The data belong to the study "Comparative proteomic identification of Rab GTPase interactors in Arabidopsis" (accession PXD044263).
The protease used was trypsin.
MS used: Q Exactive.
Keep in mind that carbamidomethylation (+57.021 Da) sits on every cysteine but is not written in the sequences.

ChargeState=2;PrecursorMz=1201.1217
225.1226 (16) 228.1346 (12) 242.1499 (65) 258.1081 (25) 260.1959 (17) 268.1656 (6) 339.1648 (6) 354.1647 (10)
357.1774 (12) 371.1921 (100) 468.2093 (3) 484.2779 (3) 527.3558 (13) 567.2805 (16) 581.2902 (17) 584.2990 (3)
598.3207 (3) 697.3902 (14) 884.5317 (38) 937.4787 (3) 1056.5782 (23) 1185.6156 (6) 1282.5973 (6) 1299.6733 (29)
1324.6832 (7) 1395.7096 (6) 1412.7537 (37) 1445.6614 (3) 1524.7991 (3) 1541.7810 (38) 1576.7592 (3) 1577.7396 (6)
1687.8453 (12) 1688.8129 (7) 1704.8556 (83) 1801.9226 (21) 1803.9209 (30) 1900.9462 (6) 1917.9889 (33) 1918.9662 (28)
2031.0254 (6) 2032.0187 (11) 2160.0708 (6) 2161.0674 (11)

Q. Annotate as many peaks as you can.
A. 225.1226 [b2-NH3] | 228.1346 [internal LN] | 242.1499 [b2] | 258.1081 [internal QE] | 260.1959 [y2] | 268.1656 [internal PAV] | 339.1648 [internal ELN-H2O] | 354.1647 [b3-NH3] | 357.1774 [internal ELN] | 371.1921 [b3] | 484.2779 [b4] | 527.3558 [y5] | 581.2902 [b5-NH3] | 584.2990 [y11-H2O²⁺] | 598.3207 [b5] | 697.3902 [b6] | 884.5317 [y8] | 1056.5782 [y10] | 1185.6156 [y11] | 1299.6733 [y12] | 1395.7096 [y13-NH3] | 1412.7537 [y13] | 1541.7810 [y14] | 1687.8453 [y15-NH3] | 1704.8556 [y15] | 1803.9209 [y16] | 1900.9462 [y17-NH3] | 1917.9889 [y17] | 2031.0254 [y18] | 2032.0187 [y18 M+1] | 2160.0708 [y19] | 2161.0674 [y19 M+1]

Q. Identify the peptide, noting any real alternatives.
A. IQELNVYELNEGDRNSPAVLK (confident)

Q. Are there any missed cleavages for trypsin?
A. It contains 1, located after R14.

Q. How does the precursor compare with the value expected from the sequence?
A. The computed m/z is 1201.1215; the error is therefore +0.1 ppm.